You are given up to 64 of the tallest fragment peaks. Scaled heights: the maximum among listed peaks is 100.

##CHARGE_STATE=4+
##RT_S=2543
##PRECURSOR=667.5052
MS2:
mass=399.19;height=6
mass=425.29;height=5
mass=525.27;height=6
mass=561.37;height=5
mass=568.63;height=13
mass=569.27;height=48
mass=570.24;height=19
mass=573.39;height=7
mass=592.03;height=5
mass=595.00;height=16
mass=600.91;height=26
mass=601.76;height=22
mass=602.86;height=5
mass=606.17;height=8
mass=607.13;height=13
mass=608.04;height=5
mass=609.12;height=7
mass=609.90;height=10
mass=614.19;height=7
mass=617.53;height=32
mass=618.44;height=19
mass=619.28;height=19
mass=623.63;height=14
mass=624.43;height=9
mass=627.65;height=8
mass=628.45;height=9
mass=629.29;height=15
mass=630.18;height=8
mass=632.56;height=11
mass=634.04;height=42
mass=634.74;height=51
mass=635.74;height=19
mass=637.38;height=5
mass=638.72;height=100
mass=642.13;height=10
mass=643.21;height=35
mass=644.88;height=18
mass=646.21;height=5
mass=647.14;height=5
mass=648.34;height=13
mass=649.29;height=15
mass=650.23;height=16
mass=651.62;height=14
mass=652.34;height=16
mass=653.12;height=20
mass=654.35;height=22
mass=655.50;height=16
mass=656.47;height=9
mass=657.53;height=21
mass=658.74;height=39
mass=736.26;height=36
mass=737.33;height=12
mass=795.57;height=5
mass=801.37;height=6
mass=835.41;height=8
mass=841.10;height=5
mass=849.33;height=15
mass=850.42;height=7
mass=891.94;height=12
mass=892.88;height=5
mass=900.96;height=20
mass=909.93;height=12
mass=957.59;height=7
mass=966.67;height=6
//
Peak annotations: [(736.26, "y6"), (849.33, "y7"), (425.29, "y7(2+)"), (634.04, "y11(2+)"), (617.53, "b10(2+)"), (909.93, "b15(2+)"), (652.34, "b11-98(2+)"), (900.96, "b15-18(2+)"), (607.13, "y5 or b15(3+)"), (643.21, "precursor-98(4+)"), (737.33, "y6 isotope"), (850.42, "y7 isotope")]
Suggested sequence: KNDGVKES[Phospho]S[Phospho]ES[Phospho]TNTTIEDEDTK
Estimated confidence: 0.30
Next best: KNDGVKES[Phospho]S[Phospho]EST[Phospho]NTTIEDEDTK, 0.05; KNDGVKES[Phospho]S[Phospho]ESTNT[Phospho]TIEDEDTK, 0.05
Measured neutral mass: 2665.992 Da

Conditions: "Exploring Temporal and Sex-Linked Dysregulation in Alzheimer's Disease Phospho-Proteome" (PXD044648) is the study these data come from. The sample was obtained from Mus musculus. For digestion, trypsin was used. Acquisition details: instrument LTQ Orbitrap Elite, fragmentation CID. Fragment m/z values are accurate only to about 0.5.